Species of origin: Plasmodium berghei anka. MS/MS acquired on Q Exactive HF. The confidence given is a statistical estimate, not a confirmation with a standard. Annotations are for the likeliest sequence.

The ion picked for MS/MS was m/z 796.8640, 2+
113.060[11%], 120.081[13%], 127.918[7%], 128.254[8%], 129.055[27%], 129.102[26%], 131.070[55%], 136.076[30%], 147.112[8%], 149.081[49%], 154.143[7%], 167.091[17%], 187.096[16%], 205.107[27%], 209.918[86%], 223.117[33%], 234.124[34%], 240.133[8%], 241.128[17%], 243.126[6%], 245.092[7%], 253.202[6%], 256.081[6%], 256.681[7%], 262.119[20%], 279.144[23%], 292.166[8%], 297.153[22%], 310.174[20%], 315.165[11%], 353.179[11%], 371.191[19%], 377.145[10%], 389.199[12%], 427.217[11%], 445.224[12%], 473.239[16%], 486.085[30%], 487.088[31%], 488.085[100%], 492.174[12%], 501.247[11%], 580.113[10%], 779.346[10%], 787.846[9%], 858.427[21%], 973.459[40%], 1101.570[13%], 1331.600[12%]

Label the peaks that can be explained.
F immonium at 120.081, y1-H2O+ at 129.102, Y immonium at 136.076, y1+ at 147.112, a2+ at 234.124, b2-NH3+ at 245.092, b2+ at 262.119, y2-H2O+ at 292.166, y2+ at 310.174, b3+ at 377.145, y3+ at 473.239, b4+ at 492.174, precursor-H2O++ at 787.846, y7+ at 858.427, y8+ at 973.459, y9+ at 1101.570, y11+ at 1331.600

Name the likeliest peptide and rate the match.
NFDDKN(+0.98)GINTYYK
Posterior probability: 98%

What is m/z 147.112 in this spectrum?
At m/z 147.112: y1+, corresponding to the last residue (K), charge 1+.

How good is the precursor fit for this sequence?
Compared with the calculated m/z (796.8650), the error amounts to -1.3 ppm.

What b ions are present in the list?
b2, b3 and b4.

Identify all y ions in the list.
y1, y2, y3, y7, y8, y9 and y11.